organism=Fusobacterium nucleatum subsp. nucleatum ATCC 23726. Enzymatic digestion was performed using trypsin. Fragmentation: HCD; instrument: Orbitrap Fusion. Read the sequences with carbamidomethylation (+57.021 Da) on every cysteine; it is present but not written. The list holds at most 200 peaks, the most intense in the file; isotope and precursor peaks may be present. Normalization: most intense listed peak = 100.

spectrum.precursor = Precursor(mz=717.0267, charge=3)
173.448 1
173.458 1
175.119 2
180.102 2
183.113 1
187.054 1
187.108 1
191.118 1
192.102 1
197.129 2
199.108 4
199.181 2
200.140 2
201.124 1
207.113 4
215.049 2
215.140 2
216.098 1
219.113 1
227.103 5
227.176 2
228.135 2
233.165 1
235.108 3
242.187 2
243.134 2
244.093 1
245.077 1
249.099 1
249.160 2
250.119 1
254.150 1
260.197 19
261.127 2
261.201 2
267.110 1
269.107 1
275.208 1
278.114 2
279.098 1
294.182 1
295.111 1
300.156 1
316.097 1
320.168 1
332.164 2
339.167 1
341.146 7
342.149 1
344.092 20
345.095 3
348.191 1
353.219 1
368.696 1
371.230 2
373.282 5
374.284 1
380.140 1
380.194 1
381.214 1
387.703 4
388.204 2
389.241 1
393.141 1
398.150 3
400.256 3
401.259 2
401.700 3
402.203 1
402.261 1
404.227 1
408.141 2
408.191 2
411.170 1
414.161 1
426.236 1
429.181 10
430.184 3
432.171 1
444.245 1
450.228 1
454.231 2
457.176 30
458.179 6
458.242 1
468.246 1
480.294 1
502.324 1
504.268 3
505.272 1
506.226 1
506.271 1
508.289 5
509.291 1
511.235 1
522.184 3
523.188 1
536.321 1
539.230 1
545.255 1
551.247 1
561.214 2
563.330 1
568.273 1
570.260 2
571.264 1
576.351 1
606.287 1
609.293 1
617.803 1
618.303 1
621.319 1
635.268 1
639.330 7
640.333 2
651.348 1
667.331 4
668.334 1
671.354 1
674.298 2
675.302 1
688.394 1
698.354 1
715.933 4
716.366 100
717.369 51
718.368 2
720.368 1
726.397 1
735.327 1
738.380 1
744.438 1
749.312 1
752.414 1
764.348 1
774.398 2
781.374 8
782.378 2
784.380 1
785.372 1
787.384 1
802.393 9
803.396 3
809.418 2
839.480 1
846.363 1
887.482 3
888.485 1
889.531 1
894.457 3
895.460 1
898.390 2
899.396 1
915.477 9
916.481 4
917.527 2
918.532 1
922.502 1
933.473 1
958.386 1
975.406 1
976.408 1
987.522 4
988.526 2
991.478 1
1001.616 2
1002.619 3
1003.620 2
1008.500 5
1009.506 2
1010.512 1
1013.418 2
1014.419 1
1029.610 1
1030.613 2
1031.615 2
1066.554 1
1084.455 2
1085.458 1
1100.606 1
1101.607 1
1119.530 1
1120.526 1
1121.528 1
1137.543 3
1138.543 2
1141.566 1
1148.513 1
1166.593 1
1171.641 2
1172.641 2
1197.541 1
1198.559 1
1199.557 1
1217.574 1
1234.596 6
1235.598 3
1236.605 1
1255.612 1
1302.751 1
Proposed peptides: {"KLEHMYIPENINYDEIK": 0.99}
Matched intensity: 29%
Backbone bonds with an ion: 14 of 16
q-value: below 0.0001
Source protein: tRNA uridine 5-carboxymethylaminomethyl modification enzyme MnmG 1 (mnmG1, Q8RHA1)
Residues: 569-585
Organism: Fusobacterium nucleatum
Observed mass: 2148.058 Da
Stretches of unproven order: K1-L2, I16-K17
Identified fragments:
y2	260.197
b6	802.393
b7	915.477
y6	781.374
internal PEN	341.146
b5	639.330
y10	1234.596
b4	508.289
y8	1008.500
y5	667.331
b7 M+1	916.481
b6(2+)	401.700
y9	1137.543
b6 M+1	803.396
y10 M+1	1235.598
y7	894.457
y4	504.268
internal EHM	398.150
a7	887.482
internal NYDE	522.184
b3	371.230
y8 M+1	1009.506
y6 M+1	782.378
b2	242.187
y2 M+1	261.201
a6	774.398
internal EHMY	561.214
internal IPEN	454.231
internal YDE	408.141
b5 M+1	640.333
y9 M+1	1138.543
y6-NH3	764.348
y3	389.241
y10(2+)	617.803
internal PENIN	568.273
b5(2+)	320.168
a7 M+1	888.485
internal LEH	380.194
internal HMYI	545.255
b7(2+)	458.242
y10-NH3	1217.574
b4 M+1	509.291
internal HMY	432.171
y10 M+2	1236.605
b6-H2O	784.380
y9-NH3	1120.526
b5-H2O	621.319
internal NYD	393.141
y10-NH3(2+)	609.293
y7 M+1	895.460
y5 M+1	668.334
internal PEN M+1	342.149
y9-H2O	1119.530
b6-NH3	785.372
y4 M+1	505.272
y10(2+) M+1	618.303
a4	480.294
b9	1141.566
internal LEHM	511.235
b10	1255.612
y8 M+2	1010.512
internal EHM-H2O	380.140
y8-NH3	991.478
b6(2+) M+1	402.203
internal INYD	506.226
b3-H2O	353.219
internal NYDE M+1	523.188
y9-NH3 M+1	1121.528